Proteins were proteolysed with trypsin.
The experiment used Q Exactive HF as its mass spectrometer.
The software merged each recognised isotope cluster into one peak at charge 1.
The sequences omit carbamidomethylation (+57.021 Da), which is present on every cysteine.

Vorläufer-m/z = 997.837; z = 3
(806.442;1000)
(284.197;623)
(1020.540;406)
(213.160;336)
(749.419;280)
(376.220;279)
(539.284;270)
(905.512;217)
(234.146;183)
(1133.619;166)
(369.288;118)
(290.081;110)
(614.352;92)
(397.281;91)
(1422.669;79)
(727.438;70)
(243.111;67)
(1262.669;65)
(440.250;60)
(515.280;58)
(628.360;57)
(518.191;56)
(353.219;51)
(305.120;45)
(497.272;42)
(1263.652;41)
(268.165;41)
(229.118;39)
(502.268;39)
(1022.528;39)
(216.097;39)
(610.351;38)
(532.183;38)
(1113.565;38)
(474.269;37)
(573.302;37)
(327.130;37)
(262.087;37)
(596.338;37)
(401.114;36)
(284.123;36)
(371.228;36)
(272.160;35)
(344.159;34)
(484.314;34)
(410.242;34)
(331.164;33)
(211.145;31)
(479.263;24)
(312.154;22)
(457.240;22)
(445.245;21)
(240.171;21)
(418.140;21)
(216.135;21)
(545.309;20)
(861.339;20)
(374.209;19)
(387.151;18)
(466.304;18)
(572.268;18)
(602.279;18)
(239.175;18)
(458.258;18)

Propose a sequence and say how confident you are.
VIAISSGVGDVDLTNQCEIDVGPIYAASK (secure, 99%)

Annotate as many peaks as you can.
  211.145 internal PI
  213.160 b2
  216.097 internal TN
  216.135 y2-H2O
  229.118 internal DL
  234.146 y2
  243.111 internal NQ
  262.087 internal CE-CO
  268.165 internal GPI
  272.160 internal AIS
  284.197 b3
  290.081 internal CE
  331.164 internal SSGV
  344.159 internal TNQ
  369.288 a4
  374.209 internal PIY
  376.220 y4
  387.151 internal GDVD
  397.281 b4
  418.140 internal QCE
  445.245 internal PIYA
  457.240 internal LTNQ
  466.304 b5-H2O
  484.314 b5
  518.191 internal CEID
  532.183 internal NQCE
  539.284 y5
  610.351 b7-H2O
  727.438 b8
  749.419 y7
  806.442 y8
  905.512 y9
  1020.540 y10
  1133.619 y11
  1262.669 y12

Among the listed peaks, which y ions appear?
y2, y4, y5, y7, y8, y9, y10, y11 and y12.